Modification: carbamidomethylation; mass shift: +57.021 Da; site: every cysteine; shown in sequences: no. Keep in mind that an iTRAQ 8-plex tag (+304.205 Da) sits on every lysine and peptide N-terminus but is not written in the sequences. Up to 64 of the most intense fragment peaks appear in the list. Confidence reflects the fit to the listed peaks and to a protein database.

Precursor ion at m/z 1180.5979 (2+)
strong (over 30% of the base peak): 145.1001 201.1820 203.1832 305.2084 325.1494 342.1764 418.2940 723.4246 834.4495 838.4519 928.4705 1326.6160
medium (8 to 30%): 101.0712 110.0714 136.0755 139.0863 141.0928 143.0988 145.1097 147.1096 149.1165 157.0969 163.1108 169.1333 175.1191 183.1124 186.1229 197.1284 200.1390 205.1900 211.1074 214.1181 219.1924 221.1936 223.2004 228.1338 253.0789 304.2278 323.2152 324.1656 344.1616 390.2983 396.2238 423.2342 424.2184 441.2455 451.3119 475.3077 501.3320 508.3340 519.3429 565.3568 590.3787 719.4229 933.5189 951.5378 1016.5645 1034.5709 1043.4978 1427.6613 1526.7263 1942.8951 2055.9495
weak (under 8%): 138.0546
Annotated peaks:
mz,ion
175.12,y1 +R
928.47,y7
1043.50,y8 +D
1326.62,y11 +PAD
1427.66,y12 +T
1526.73,y13 +V
1942.90,y17
418.29,b1 +I
519.34,b2 +T
590.38,b3 +A
719.42,b4 +E
834.45,b5 +D
933.52,b6 +V
1034.57,b7 +T
501.33,b2-H2O
1016.56,b7-H2O
2055.95,b16-NH3
390.30,a1
101.07,immonium Q
136.08,immonium Y
Possible identities: {"ITAEDVTPADDAQYMFLR": 0.99}
Modified residues: only the fixed ones; Theoretical neutral mass: 2359.1673 Da; Precursor mass error: +5.9 ppm; Protein match: Spectrin beta chain (C7M84_024728, A0A423U089); Residues whose order the peaks leave open: P8-D10, A12-L17

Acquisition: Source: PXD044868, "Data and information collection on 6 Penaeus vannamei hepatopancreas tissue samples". Source organism: Penaeus vannamei. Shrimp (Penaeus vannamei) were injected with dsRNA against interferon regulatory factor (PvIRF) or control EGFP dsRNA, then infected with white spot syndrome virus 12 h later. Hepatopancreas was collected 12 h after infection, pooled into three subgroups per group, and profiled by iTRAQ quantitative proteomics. Conditions of this sample: material: hepatopancreas; treatment: white spot syndrome virus infection; time: 12 h post infection. Digest: trypsin. Spectrometer: Q Exactive HF.